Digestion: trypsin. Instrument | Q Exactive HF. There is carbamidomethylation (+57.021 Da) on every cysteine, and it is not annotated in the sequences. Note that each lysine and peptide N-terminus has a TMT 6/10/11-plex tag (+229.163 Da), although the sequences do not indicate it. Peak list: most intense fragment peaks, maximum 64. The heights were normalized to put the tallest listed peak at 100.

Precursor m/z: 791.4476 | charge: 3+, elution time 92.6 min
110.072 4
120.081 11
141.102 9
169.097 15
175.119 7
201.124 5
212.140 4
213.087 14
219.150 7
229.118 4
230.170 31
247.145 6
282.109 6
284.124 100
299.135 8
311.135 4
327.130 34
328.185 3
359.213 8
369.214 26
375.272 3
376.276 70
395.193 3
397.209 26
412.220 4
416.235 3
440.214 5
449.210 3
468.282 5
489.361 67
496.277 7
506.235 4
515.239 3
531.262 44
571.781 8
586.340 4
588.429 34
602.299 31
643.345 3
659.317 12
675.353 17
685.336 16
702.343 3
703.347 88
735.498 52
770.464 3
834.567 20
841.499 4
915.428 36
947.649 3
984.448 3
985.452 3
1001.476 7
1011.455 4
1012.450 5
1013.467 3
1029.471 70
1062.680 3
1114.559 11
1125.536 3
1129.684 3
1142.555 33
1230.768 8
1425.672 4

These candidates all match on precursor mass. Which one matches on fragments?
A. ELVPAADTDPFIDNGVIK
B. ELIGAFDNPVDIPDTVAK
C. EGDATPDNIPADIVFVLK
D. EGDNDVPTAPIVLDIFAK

(C)
For the b and y ions, the match counts are 4 for A, 2 for B, 17 for C and 4 for D.

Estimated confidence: secure, 99%
Peaks accounted for:
- internal-PAD, 284.124
- b5, 703.347
- y1, 376.276
- b8, 1029.471
- y2, 489.361
- y4, 735.498
- b3, 531.262
- b7, 915.428
- internal-PDN, 327.130
- y3, 588.429
- b9, 1142.555
- b4, 602.299
- tag ion, 230.170
- internal-IPAD, 397.209
- y5, 834.567
- a5, 675.353
- b5-H2O, 685.336
- internal-PA, 169.097
- internal-PD, 213.087
- a9, 1114.559
- imm. F, 120.081
- internal-PA-CO, 141.102
- b1, 359.213
- y9, 1230.768
- internal-PADIV, 496.277
- internal-VF-CO, 219.150
- a8, 1001.476
- internal-VF, 247.145
- b8-NH3, 1012.450
- internal-DI-CO, 201.124
- internal-PDNI, 440.214
- b8-H2O, 1011.455
- internal-DI, 229.118
- b12, 1425.672
- internal-PADIVF, 643.345
- y7, 1062.680
- b2, 416.235
- b9-NH3, 1125.536
- y6, 947.649
- internal-DIV, 328.185